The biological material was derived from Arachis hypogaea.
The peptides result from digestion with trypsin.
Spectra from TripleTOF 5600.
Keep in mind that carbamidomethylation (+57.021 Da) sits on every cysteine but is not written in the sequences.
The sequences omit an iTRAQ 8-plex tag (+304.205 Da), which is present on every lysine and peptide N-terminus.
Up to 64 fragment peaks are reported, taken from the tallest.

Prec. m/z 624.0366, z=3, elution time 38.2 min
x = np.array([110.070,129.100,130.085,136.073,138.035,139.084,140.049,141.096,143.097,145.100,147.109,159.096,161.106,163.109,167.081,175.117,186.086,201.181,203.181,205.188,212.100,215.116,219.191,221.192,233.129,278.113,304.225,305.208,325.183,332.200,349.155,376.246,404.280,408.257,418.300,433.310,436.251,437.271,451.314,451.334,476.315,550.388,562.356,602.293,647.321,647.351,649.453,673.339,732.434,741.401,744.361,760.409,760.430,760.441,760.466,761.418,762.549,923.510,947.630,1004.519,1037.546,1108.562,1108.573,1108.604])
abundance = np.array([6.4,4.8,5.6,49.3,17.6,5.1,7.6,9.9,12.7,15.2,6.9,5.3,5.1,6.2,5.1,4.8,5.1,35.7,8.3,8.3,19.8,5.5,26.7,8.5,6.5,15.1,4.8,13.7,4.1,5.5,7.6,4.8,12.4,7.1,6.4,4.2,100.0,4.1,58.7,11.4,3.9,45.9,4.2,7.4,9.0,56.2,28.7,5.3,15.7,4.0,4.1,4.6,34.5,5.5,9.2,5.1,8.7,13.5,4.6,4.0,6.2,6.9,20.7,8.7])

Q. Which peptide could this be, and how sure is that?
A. MPNIYNALVVK (firm, 99%)

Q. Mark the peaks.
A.
136.073: imm(Y)
186.086: int NA
278.113: int YN
408.257: a1
433.310: y1-H2O
436.251: b1
451.314: y1
550.388: y2
602.293: int PNIYN
647.351: b3
649.453: y3
732.434: a4
760.430: b4
762.549: y4
923.510: b5
947.630: y6
1037.546: b6
1108.573: b7

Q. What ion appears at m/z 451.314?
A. The annotation at m/z 451.314 is y1, which stands for the last residue (K), charge 1+.

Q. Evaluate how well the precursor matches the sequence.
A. The m/z calculates to 624.0409, so the error is -6.8 ppm.